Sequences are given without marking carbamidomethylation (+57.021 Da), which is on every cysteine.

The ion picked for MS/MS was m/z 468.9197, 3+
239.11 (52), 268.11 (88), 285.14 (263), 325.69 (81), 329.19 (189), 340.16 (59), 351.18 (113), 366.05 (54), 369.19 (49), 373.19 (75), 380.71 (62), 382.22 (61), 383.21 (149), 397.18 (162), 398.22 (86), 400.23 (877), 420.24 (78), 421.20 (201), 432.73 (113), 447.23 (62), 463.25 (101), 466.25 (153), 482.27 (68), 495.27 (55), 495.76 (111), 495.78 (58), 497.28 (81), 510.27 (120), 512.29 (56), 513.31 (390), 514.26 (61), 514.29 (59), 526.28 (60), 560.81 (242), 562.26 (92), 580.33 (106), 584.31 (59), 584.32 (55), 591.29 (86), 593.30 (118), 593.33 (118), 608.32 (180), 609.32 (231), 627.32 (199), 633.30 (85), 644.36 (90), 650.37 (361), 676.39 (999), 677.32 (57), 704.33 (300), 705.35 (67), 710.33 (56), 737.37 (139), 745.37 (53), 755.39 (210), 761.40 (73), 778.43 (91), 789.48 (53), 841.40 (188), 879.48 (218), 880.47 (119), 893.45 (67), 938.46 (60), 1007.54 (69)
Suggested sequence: HFLSYPFLKD[Dehydrated]R (confidence 85%); or none of these (confidence 15%)
Error: +1.6 ppm
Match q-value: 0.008
Measured neutral mass: 1403.737 Da
Ion assignments: 400.23 (y3); 513.31 (y4); 1007.54 (y8); 560.81 (y9 2+); 285.14 (b2); 398.22 (b3); 745.37 (b6); 373.19 (b6 2+); 382.22 (y3-H2O); 383.21 (y3-NH3); 495.27 (y8-H2O 2+); 495.76 (y8-NH3 2+); 463.25 (parent-NH3 3+)

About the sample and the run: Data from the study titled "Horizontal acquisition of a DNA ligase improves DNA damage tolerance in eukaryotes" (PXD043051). Organism(s): Adineta vaga. Sample details: material: whole animal soluble protein extract. The peptides result from digestion with trypsin. Mass spectrometer: timsTOF Pro.